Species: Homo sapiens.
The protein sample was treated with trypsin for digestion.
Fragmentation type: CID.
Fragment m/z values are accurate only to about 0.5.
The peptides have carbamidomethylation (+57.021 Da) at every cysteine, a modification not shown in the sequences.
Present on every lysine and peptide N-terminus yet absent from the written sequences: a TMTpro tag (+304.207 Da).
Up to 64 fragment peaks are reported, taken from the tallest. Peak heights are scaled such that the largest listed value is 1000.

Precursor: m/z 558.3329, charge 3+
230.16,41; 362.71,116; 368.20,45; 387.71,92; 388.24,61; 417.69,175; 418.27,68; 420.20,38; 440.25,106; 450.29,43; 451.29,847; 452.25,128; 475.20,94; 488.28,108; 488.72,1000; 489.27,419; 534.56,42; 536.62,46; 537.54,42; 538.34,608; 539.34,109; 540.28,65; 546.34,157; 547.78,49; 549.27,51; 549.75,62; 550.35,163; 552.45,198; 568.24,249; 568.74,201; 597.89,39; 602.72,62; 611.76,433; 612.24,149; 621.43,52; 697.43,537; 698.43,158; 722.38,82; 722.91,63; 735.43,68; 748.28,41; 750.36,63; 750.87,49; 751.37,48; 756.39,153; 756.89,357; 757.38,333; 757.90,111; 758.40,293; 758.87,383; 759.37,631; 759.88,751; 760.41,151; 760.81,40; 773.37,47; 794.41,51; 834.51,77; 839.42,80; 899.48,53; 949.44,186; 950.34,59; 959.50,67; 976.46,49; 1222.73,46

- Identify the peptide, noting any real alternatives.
  LRAESDFVK
Estimated probability: 0.98

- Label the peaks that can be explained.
  451.29,y(1)
697.43,y(3)
899.48,y(5)
450.29,y(5)^2
418.27,b(1)
387.71,b(4)^2
976.46,b(6)
488.72,b(6)^2
1222.73,b(8)
611.76,b(8)^2
794.41,y(4)-18
756.39,b(4)-18
959.50,b(6)-17
546.34,a(2)
550.35,y(2) or y(7)^2
552.45,parent-18^3
452.25,y(1) 13C
698.43,y(3) 13C

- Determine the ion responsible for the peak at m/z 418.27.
  m/z 418.27 represents b(1), namely the first residue (L), charge 1+.